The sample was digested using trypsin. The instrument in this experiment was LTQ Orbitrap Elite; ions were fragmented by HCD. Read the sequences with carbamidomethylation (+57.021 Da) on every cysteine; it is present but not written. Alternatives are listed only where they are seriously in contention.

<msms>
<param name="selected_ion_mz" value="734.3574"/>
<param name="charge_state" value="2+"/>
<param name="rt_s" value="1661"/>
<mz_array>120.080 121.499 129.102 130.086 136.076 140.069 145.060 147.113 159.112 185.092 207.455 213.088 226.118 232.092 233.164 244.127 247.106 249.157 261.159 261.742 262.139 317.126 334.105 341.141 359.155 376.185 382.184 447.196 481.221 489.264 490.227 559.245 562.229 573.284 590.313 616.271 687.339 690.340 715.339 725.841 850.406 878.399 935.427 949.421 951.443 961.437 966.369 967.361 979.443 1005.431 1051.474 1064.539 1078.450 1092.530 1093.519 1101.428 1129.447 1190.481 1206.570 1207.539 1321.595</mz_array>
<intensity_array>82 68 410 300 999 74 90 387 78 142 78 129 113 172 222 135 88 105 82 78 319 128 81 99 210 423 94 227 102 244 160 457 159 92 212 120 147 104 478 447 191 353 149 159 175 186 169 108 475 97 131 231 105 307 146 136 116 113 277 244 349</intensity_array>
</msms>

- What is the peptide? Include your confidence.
  RTEGDGVYTLNDK (confident, 99%)

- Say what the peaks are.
  129.102 y1-H2O, 130.086 y1-NH3, 136.076 imm Y, 147.113 y1, 244.127 y2-H2O, 262.139 y2, 359.155 y3-NH3, 376.185 y3, 481.221 b9-H2O^2, 489.264 y4, 490.227 b9^2, 559.245 b5, 573.284 y5-NH3, 590.313 y5, 616.271 b6, 687.339 a7, 715.339 b7, 725.841 p-NH3^2, 850.406 a8, 878.399 b8, 961.437 b9-H2O, 979.443 b9, 1064.539 a10, 1092.530 b10, 1206.570 b11, 1321.595 b12

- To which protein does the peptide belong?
  Haptoglobin (HP, P00738), residues 59 to 71 (not unique: other genes encoding it, 1).

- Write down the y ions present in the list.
  y1, y2, y3, y4 and y5.

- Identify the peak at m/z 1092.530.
  You are looking at b10 at m/z 1092.530, which corresponds to the first 10 residues (RTEGDGVYTL), charge 1+.